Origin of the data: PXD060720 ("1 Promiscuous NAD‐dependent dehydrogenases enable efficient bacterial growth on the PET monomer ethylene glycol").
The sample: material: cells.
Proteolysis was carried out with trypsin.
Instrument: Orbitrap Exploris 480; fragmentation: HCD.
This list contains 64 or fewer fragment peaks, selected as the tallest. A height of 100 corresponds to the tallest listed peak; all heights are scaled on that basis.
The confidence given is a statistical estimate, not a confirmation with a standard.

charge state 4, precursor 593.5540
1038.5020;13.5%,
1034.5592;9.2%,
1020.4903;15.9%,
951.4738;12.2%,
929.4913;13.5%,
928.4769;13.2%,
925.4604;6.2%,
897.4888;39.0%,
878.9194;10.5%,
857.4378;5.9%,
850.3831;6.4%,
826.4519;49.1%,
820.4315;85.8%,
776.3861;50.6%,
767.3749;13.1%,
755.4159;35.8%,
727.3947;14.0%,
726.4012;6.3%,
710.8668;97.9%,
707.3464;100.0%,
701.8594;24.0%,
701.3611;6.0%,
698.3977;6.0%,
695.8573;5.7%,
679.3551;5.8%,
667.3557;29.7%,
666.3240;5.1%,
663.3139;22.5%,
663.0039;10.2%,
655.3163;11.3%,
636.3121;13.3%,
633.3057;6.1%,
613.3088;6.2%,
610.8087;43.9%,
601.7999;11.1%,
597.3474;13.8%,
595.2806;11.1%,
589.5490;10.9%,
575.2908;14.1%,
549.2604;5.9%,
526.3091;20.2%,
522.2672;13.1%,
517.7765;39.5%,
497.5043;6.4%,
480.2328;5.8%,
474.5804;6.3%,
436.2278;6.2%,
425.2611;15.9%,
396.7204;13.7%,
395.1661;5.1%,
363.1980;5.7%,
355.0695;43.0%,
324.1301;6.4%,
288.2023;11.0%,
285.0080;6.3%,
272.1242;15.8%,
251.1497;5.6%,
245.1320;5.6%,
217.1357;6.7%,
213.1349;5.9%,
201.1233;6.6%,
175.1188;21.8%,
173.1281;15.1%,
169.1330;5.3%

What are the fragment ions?
mz,ion
173.1281,int. SL-CO
175.1188,y1
201.1233,int. SL
213.1349,y3^2
217.1357,int. IM-CO
245.1320,int. IM
251.1497,int. LH
272.1242,b3
288.2023,y2
324.1301,int. ADH
395.1661,int. ADHA
425.2611,y3
517.7765,y10^2
522.2672,b5
526.3091,y4
575.2908,y11^2
597.3474,y5
601.7999,y12-H2O^2
610.8087,y12^2
636.3121,b7
663.0039,y20^3
667.3557,y13^2
679.3551,a8
698.3977,y6
701.8594,y14-H2O^2
707.3464,b8
710.8668,y14^2
755.4159,y7
767.3749,y15-H2O^2
776.3861,y15^2
820.4315,b9
826.4519,y8
878.9194,b19-H2O^2
897.4888,y9
925.4604,y19^2
951.4738,b10
1020.4903,b11-H2O
1038.5020,b11

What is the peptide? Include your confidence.
N(deam)GVLHGGAIMSLADHAAGTATHLR - 98%

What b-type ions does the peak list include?
b3, b5, b7, b8, b9, b10 and b11.

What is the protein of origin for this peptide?
Thioesterase domain-containing protein (Pden_2725, A1B5L5), residues 46 to 69.

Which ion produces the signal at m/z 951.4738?
m/z 951.4738 is assigned as b10, that is, the first 10 residues (NGVLHGGAIM), charge 1+.

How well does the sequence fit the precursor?
The calculated m/z comes out at 593.5538, for an error of +0.3 ppm.